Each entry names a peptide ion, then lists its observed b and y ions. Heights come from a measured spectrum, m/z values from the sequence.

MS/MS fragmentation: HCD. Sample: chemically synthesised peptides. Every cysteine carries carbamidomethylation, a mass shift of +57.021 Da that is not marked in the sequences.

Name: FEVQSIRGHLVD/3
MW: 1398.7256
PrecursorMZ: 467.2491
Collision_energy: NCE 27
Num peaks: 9
134.045 52 y1+
233.113 32 y2+
277.118 79 b2+
512.780 46 y9++
527.775 88 b9++
562.315 100 y10++
584.317 33 b10++
626.836 77 y11++
896.495 32 y8+

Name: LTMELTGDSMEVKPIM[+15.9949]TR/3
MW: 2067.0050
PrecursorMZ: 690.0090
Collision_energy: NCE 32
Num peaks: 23
175.119 39 y1+
212.105 7 y3++
215.139 61 b2+
276.167 9 y2+
346.180 6 b3+
381.221 7 y6++
423.202 5 y3+
475.222 18 b4+
588.306 5 b5+
604.312 25 y10++
633.339 100 y5+
661.826 9 y11++
740.860 78 y13++
761.434 38 y6+
797.402 55 y14++
860.502 19 y7+
861.924 31 y15++
927.444 37 y16++
977.968 10 y17++
989.545 12 y8+
1120.585 8 y9+
1207.617 7 y10+
1379.666 6 y12+

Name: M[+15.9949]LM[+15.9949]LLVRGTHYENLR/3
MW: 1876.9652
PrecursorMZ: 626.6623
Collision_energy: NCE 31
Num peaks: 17
175.119 22 y1+
261.127 20 b2+
288.203 4 y2+
408.162 10 b3+
416.209 10 y6++
531.289 13 y4+
573.294 14 y9++
622.828 28 y10++
679.370 52 y11++
694.352 23 y5+
733.399 7 b6+
735.912 83 y12++
809.430 100 y13++
831.411 9 y6+
865.972 19 y14++
932.458 4 y7+
989.480 8 y8+

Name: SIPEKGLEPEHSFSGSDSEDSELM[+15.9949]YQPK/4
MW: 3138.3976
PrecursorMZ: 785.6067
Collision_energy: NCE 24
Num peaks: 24
147.113 9 y1+
201.123 29 b2+
244.166 100 y2+
372.224 19 y3+
398.207 23 y6++
506.244 8 y8++
535.287 41 y4+
563.758 9 y9++
682.323 62 y5+
726.362 7 b13++
795.407 73 y6+
798.389 10 b15++
841.905 8 b16++
854.462 8 b8+
899.418 42 b17++
924.450 17 y7+
942.934 11 b18++
1007.455 26 b19++
1011.482 29 y8+
1064.969 29 b20++
1108.485 17 b21++
1126.509 25 y9+
1229.548 16 b23++
1303.066 11 b24++